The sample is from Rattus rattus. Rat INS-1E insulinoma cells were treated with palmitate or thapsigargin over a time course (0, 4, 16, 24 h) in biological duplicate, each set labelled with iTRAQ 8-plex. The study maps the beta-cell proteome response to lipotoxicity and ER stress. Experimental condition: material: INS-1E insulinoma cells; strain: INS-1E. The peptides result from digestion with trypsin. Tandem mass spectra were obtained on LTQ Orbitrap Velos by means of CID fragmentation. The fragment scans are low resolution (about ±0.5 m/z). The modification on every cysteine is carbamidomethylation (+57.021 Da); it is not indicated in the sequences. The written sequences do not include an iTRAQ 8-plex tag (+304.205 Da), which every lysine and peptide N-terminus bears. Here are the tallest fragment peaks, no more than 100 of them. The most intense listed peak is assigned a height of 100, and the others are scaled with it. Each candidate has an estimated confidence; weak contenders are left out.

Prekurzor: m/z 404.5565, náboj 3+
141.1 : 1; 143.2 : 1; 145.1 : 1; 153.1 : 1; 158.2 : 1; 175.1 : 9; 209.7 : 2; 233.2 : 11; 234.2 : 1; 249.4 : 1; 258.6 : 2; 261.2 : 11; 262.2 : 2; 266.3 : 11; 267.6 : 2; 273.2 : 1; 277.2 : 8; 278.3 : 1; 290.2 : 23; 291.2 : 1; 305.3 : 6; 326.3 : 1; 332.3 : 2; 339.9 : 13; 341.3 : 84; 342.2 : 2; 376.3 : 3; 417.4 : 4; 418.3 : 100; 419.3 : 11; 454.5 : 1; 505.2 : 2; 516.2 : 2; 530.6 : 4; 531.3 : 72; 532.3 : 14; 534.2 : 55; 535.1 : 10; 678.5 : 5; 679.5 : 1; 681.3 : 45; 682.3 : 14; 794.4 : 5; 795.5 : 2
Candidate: IIFEDDR [0.98]
Mods: only the fixed ones; Elemental formula: C47[13C]7H86N13[15N]O17; Calculated mass: 1210.6501 Da; Source protein: Adenosine 5'-monophosphoramidase HINT1 (Hint1, P62959); Measured neutral mass: 1210.648 Da; Residues whose order the peaks leave open: E4-D5
Peak labels:
mz,ion
175.1,y1
209.7,b1++
266.3,b2++
267.6,y4++
290.2,y2
332.3,y5-H2O++
339.9,b3++
341.3,y5++
418.3,b1
419.3,b1 iso1
531.3,b2
532.3,b2 iso1
534.2,y4
535.1,y4 iso1
678.5,b3
679.5,b3 iso1
681.3,y5
682.3,y5 iso1
794.4,y6
795.5,y6 iso1